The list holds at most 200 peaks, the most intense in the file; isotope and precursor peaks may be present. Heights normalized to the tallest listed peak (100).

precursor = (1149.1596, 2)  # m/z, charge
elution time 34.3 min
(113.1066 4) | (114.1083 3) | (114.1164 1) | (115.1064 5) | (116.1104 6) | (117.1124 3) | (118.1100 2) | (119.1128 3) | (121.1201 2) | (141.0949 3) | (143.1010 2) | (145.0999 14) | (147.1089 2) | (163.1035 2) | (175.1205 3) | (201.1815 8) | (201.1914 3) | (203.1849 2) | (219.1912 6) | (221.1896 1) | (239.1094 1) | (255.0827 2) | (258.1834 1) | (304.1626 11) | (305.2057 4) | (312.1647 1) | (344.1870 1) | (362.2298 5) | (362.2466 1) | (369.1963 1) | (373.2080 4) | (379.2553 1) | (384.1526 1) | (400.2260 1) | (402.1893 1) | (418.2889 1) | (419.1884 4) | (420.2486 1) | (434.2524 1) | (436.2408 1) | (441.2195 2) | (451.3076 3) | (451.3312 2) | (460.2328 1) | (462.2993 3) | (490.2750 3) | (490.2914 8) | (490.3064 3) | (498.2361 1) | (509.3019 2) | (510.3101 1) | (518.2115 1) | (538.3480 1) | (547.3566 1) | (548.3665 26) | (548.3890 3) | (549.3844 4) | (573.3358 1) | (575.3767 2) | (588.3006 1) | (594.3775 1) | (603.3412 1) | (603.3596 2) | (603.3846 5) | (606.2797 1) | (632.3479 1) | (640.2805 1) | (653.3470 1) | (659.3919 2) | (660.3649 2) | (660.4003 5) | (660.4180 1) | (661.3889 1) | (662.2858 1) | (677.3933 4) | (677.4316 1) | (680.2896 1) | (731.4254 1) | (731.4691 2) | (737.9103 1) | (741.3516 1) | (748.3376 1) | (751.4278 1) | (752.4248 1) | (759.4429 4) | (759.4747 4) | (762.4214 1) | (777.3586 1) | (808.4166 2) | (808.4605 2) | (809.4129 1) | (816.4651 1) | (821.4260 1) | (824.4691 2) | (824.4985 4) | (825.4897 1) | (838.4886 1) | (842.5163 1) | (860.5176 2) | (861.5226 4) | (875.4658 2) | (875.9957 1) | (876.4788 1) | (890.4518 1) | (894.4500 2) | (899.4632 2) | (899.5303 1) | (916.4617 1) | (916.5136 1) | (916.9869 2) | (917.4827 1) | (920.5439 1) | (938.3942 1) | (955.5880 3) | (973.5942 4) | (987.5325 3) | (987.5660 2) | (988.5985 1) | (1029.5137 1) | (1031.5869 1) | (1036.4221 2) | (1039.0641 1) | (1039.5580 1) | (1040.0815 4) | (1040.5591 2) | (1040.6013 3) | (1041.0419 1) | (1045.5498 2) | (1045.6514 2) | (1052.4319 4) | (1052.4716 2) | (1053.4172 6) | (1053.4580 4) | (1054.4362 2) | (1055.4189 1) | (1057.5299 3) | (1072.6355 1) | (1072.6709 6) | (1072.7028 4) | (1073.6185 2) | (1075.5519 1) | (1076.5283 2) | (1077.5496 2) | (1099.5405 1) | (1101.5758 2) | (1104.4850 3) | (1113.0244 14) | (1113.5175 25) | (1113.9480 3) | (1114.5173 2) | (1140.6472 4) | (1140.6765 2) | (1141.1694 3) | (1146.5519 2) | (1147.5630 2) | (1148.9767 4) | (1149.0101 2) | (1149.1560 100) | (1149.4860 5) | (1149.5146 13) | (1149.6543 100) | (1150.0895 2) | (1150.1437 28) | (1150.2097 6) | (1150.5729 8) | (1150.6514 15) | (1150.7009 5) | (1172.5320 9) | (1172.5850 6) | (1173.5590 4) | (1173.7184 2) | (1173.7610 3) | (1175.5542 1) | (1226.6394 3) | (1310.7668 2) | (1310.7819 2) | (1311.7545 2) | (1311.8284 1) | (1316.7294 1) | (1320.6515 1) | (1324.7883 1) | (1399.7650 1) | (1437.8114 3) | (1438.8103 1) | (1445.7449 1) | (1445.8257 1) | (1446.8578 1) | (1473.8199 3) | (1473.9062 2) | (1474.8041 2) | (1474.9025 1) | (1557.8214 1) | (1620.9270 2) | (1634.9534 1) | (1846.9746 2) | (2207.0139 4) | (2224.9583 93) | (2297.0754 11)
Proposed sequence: [+304.2054]-GQIGVTLVTHYFEPK[+304.2054], 0.99
Mods: an iTRAQ 8-plex tag on the N-terminus and an iTRAQ 8-plex tag on K15
Molecular formula: C93[13C]14H169N25[15N]2O28
Matched intensity: 39%
Bond coverage: 14 of 14
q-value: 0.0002
Precursor neutral mass: 2296.305 Da
Order not shown by the fragments: none
Fragment ions: reporter = 113.1066, reporter = 114.1083, reporter = 114.1164, reporter = 115.1064, reporter = 116.1104, reporter = 117.1124, reporter = 118.1100, reporter = 119.1128, reporter = 121.1201, b1 = 362.2298, y1 = 451.3076, a2 = 462.2993, b2 = 490.2914, y2 = 548.3665, a3 = 575.3767, b3 = 603.3846, y3-H2O = 659.3919, b4 = 660.4003, a5 = 731.4691, b5 = 759.4747, y4 = 824.4691, b6-H2O = 842.5163, b6 = 860.5176, b13++ = 875.4658, b7-H2O = 955.5880, b7 = 973.5942, y5 = 987.5325, b8 = 1072.6709, precursor-NH3++ = 1140.6472, precursor++ = 1149.1560, precursor++ M+1 = 1149.6543, b9 = 1173.7184, b10 = 1310.7668, y9 = 1437.8114, y9 M+1 = 1438.8103, b11 = 1473.8199, b12 = 1620.9270, b14 = 1846.9746

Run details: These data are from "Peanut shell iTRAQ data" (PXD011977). The specimen is from Arachis hypogaea. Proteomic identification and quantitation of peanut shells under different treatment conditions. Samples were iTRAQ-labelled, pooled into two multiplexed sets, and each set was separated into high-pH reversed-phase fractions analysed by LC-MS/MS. Sample details: run type: fraction series; material: shell; extract: high-pH reversed-phase peptide fraction; itraq channels: mixed treatment conditions. The protease here was trypsin. The data come from TripleTOF 5600.